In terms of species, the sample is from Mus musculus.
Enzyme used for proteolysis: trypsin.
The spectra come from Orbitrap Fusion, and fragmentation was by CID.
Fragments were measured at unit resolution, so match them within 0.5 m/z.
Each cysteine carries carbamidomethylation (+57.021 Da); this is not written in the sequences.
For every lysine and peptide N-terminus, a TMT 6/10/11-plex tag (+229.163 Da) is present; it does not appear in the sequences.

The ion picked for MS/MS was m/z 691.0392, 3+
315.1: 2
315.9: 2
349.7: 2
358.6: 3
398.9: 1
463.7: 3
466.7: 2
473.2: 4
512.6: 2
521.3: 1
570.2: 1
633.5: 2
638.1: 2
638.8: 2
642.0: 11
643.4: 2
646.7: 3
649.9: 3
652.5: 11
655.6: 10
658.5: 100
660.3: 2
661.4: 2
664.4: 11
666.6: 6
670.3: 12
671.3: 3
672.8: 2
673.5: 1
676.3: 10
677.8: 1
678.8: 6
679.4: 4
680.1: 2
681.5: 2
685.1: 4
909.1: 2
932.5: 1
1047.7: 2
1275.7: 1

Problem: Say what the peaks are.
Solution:
| m/z | ion |
|---|---|
| 512.6 | y6^2 |
| 678.8 | y9^2 |
| 358.6 | b2^2 |
| 1047.7 | b5 |
| 1275.7 | b7 |
| 463.7 | y6-98^2 |
| 670.3 | y9-17^2 |
| 658.5 | p-98^3 |
| 685.1 | p-18^3 |

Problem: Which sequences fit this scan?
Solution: KETDDIDS(+79.97)PKR, 0.99

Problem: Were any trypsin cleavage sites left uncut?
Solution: No cut occurred after K1 and K10, so the count is 2.

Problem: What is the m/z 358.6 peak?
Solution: The peak at m/z 358.6 belongs to b2^2, i.e. the first 2 residues (KE), charge 2+.

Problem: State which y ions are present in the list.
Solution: y6 and y9.

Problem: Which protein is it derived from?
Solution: LIM and calponin homology domains-containing protein 1 (Limch1, Q3UH68), residues 162 to 172.